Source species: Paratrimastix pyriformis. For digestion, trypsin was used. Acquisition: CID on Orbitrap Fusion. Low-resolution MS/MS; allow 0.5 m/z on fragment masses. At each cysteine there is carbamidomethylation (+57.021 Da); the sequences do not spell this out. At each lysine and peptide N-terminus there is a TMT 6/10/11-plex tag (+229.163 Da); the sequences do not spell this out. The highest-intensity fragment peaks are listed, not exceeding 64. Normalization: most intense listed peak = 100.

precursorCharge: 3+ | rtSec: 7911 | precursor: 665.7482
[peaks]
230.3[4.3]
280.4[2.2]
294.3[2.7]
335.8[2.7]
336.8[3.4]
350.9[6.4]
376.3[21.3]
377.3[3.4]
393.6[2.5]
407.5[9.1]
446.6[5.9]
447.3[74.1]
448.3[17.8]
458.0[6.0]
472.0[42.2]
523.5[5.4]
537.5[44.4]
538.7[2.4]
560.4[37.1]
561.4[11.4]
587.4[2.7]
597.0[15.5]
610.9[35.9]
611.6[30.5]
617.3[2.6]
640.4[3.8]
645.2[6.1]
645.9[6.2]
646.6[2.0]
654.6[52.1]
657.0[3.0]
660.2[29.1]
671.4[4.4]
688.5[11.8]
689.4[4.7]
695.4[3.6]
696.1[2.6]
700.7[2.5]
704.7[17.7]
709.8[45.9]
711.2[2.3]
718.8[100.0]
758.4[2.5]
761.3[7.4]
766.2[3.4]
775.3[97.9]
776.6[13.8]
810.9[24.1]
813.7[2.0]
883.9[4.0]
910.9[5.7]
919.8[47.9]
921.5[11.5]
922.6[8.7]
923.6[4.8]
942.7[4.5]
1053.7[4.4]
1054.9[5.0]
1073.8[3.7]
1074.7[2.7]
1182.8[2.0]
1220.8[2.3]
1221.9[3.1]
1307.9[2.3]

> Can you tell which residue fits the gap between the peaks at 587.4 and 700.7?
Observed 113.3, residue mass 113.1, matched to leucine or isoleucine (L/I).

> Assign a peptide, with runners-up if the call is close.
KILEMFSQIAK
Estimated confidence: 0.99

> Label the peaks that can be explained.
376.3  y1
447.3  y2
560.4  y3
688.5  y4
1053.7  y7
704.7  y10^2
587.4  b1
294.3  b1^2
700.7  b2
350.9  b2^2
813.7  b3
407.5  b3^2
942.7  b4
472.0  b4^2
1073.8  b5
537.5  b5^2
1220.8  b6
610.9  b6^2
654.6  b7^2
718.8  b8^2
810.9  b10^2
758.4  y5-NH3
775.3  b9^2 or y5
660.2  precursor-H2O^3
377.3  y1 13C
448.3  y2 13C
561.4  y3 13C
689.4  y4 13C
1074.7  b5 13C

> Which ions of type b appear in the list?
b1, b2, b3, b4, b5, b6, b7, b8 and b10.

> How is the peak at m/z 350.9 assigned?
The signal at m/z 350.9 corresponds to b2^2, namely the first 2 residues (KI), charge 2+.